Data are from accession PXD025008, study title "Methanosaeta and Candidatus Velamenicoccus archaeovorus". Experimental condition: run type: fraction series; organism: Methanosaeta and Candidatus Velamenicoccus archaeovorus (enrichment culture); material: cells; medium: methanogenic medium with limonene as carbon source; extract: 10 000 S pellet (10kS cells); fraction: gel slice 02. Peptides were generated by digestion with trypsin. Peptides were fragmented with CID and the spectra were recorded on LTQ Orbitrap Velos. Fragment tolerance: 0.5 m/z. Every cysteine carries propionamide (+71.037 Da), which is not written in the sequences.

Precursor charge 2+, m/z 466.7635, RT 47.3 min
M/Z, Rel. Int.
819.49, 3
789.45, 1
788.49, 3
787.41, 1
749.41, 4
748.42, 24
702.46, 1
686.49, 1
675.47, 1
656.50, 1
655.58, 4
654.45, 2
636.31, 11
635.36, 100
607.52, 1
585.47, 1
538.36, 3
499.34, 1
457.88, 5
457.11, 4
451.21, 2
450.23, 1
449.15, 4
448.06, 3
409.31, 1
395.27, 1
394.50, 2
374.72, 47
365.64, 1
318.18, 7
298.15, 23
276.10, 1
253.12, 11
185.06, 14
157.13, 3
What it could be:
#1 LALPSFER (99%)
Modified residues: none
Elemental formula: C43H69N11O12
Monoisotopic mass: 931.5127 Da
Backbone bonds with an ion: 5 of 7
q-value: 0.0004
Ions assigned:
y3	451.21
y4	538.36
y5	635.36
y5²⁺	318.18
y6	748.42
y6²⁺	374.72
y7	819.49
b2	185.06
b3	298.15
precursor-H2O²⁺	457.88
y5+i	636.31
y6+i	749.41